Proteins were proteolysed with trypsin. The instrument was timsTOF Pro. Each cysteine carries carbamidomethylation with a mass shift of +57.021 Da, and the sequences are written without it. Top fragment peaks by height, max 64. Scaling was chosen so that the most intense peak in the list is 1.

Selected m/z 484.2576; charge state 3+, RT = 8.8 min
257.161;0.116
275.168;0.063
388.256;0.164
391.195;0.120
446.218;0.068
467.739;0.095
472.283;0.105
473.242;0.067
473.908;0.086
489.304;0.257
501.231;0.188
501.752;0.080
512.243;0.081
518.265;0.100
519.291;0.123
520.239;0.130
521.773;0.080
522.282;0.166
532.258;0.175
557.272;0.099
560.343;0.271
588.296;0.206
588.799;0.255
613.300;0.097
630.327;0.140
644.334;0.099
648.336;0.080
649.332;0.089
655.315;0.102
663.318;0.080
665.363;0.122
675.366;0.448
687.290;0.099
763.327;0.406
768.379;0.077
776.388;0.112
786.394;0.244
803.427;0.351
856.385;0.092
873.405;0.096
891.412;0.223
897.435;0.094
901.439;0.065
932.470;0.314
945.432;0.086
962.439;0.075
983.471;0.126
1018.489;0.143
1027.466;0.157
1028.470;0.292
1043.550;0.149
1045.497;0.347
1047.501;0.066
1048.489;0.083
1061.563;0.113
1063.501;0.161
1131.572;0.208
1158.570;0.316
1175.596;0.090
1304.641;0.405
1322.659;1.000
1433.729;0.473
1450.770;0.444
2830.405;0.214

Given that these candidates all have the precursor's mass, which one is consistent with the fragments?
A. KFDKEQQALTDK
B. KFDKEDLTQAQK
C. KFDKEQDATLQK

Choice C, KFDKEQDATLQK. For the b and y ions, the match counts are 11 for A, 11 for B and 21 for C.

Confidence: 0.99
Peak annotations: 275.168: y(2), 388.256: y(3), 489.304: y(4), 560.343: y(5), 675.366: y(6), 803.427: y(7), 932.470: y(8), 1175.596: y(10), 588.296: y(10)++, 1322.659: y(11), 391.195: b(3), 519.291: b(4), 648.336: b(5), 776.388: b(6), 891.412: b(7), 446.218: b(7)++, 962.439: b(8), 1063.501: b(9), 532.258: b(9)++, 588.799: b(10)++, 1304.641: b(11), 257.161: y(2)-H2O, 472.283: y(4)-NH3, 786.394: y(7)-NH3, 1043.550: y(9)-NH3, 521.773: y(9)-H2O++, 522.282: y(9)-NH3++, 630.327: b(5)-H2O, 873.405: b(7)-H2O, 945.432: b(8)-NH3, 1045.497: b(9)-H2O, 1158.570: b(10)-H2O, 501.231: int DKEQ, 520.239: int FDKE